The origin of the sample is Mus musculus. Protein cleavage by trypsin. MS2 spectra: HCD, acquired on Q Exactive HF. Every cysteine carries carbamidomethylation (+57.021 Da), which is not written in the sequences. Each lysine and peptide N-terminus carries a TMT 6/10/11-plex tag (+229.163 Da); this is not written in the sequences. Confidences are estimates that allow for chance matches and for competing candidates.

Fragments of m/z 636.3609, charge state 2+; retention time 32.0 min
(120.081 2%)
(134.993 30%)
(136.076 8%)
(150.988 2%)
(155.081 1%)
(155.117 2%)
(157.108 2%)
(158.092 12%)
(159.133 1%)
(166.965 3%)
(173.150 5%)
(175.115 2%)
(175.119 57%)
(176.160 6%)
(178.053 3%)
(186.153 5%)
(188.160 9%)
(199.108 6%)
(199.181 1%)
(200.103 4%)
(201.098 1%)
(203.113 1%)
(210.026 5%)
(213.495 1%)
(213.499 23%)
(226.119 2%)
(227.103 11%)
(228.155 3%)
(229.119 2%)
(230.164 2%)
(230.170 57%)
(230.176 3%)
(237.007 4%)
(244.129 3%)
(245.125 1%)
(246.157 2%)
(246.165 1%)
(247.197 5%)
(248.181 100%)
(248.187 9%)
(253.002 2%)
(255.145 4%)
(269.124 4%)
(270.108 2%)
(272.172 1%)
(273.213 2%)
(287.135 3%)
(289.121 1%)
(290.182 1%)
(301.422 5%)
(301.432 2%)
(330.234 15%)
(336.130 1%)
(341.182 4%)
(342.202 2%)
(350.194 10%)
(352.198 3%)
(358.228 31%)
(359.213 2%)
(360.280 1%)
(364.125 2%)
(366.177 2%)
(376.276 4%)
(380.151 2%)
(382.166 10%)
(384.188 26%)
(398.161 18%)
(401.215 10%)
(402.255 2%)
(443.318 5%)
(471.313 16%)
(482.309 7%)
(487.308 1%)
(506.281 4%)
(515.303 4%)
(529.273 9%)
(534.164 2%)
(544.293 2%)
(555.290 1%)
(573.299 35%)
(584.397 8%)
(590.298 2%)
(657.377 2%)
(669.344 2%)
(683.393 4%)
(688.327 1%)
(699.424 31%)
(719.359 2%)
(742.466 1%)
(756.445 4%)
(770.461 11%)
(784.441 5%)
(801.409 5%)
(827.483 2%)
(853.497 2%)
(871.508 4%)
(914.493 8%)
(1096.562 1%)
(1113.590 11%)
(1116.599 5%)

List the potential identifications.
QIIDATPER [0.99]

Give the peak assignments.
- y1-H2O, 157.108
- y1-NH3, 158.092
- y1, 175.119
- whole tag, 230.170
- y2-NH3, 287.135
- a1, 330.234
- internal IID, 342.202
- b1, 358.228
- y3-NH3, 384.188
- y3, 401.215
- a2, 443.318
- b2, 471.313
- y5-H2O, 555.290
- y5, 573.299
- b3, 584.397
- y6, 688.327
- b4, 699.424
- a5, 742.466
- b5, 770.461
- y7, 801.409
- b6-H2O, 853.497
- b6, 871.508
- y8, 914.493

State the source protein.
Calmodulin-binding transcription activator 2 (Camta2, Q80Y50), residues 951 to 959.

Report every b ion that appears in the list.
b1, b2, b3, b4, b5 and b6.

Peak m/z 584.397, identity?
m/z 584.397 = b3; the first 3 residues (QII), charge 1+.

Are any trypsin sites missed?
No.